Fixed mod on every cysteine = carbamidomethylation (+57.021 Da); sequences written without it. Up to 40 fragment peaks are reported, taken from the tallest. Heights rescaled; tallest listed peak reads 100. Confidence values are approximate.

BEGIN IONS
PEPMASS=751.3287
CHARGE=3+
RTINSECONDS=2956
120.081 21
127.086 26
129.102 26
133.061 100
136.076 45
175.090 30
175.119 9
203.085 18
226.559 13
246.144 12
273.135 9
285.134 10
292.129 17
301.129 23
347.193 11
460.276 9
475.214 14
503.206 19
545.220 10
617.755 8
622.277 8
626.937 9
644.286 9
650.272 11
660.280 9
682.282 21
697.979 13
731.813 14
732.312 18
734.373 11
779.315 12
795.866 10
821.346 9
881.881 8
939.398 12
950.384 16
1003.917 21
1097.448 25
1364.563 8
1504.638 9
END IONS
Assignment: AMYHFEGNFHEVKDGDEIN
Assignment confidence: very strong, 99%
PTMs: none | Chemical formula: C99H138N26O33S | Calculated mass: 2250.9640 Da | Bond coverage: 14 of 18 | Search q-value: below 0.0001 | Source protein: Flavoprotein (Ferpe_0664, H9UB99) | Location: 113-131 | Measured neutral mass: 2250.964 Da | Termini: one end was not made by the enzyme | Residues whose order the peaks leave open: A1-M2, Y3-H4, G7-N8, D14-G15
What each peak is: 133.061 [y1]; 246.144 [y2]; 203.085 [b2]; 503.206 [b4]; 650.272 [b5]; 779.315 [b6]; 950.384 [b8]; 1097.448 [b9]; 617.755 [b10 2+]; 682.282 [b11 2+]; 731.813 [b12 2+]; 795.866 [b13 2+]; 881.881 [b15 2+]; 939.398 [b16 2+]; 1003.917 [b17 2+]; 175.090 [a2]; 475.214 [a4]; 622.277 [a5]; 273.135 [internal-YH-CO]; 285.134 [internal-HF]; 301.129 [internal-YH]; 120.081 [Imm-F]; 136.076 [Imm-Y]; 732.312 [b12 2+ isotope]

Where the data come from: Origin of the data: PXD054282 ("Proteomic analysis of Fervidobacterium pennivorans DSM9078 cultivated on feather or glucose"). Organism of origin: Fervidobacterium pennivorans DSM 9078. Digestion of the proteins employed trypsin. The measurements were made on Orbitrap Exploris 480.